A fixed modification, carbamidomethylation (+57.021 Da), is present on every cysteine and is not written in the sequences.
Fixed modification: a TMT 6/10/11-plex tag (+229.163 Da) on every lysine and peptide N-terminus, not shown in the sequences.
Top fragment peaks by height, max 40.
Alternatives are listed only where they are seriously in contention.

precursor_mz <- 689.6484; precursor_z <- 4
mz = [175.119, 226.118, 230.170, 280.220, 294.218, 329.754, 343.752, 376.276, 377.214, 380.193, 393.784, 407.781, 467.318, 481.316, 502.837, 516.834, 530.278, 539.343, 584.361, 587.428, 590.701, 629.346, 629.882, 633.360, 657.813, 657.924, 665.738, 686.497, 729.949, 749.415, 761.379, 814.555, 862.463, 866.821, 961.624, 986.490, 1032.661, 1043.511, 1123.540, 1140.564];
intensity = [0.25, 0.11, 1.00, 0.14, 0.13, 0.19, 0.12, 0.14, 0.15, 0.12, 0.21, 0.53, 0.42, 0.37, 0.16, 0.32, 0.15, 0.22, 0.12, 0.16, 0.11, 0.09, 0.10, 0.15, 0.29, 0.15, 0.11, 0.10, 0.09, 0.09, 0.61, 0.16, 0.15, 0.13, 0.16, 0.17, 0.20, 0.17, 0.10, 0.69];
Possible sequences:
* KVQFAPEKPGPQPSAETTR, secure, 99%
Formula: C115[13C]12H206N29[15N]3O35; Theoretical neutral mass: 2754.5637 Da; Explained intensity: 74%; Cleavages seen: 12 of 18; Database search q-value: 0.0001
Matched peaks:
y1 175.119
internal PQ 226.118
intact tag 230.170
b1^2+ 294.218
b2^2+ 343.752
y3 377.214
internal PGPQ 380.193
b3^2+ 407.781
b4^2+ 481.316
b5^2+ 516.834
b8^3+ 539.343
internal PEK 584.361
b1 587.428
b10^3+ 590.701
b7^2+ 629.882
b12^3+ 665.738
b2 686.497
y12^2+ 749.415
y7 761.379
b3 814.555
y14^2+ 862.463
b4 961.624
y9 986.490
b5 1032.661
y10 1043.511
y11-NH3 1123.540
y11 1140.564

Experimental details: The sample originates from Sus scrofa domesticus. Sample conditions: material: lung tissue; tmt mix: control and hydrogen sulfide inhalation lung samples; fraction: fraction 4. Proteins were subjected to digestion with trypsin. The instrument was Orbitrap Fusion Lumos, and the fragmentation method was HCD.